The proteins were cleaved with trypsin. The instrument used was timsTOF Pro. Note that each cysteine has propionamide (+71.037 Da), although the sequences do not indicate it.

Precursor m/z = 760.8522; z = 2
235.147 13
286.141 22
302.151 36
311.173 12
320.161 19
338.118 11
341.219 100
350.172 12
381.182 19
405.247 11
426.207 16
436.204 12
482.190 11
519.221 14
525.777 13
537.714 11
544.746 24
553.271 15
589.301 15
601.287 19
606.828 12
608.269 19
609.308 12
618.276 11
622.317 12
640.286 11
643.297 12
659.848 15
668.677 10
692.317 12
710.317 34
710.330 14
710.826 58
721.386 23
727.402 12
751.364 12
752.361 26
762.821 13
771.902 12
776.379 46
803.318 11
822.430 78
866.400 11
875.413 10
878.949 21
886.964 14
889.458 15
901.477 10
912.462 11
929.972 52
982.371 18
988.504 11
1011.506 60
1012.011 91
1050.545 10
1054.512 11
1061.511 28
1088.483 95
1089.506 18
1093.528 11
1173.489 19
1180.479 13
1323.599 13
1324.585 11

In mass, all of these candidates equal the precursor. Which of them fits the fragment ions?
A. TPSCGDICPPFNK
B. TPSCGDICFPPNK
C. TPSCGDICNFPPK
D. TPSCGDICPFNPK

TPSCGDICNFPPK, option C. Count of matched b and y ions: 6 for A, 6 for B, 8 for C and 6 for D.

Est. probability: 99%
Labelled peaks: 341.219 y3 | 776.379 y6 | 710.317 y12^2+ | 1061.511 y9 | 286.141 b3 | 889.458 y7 | 1180.479 b10 | 618.276 y10^2+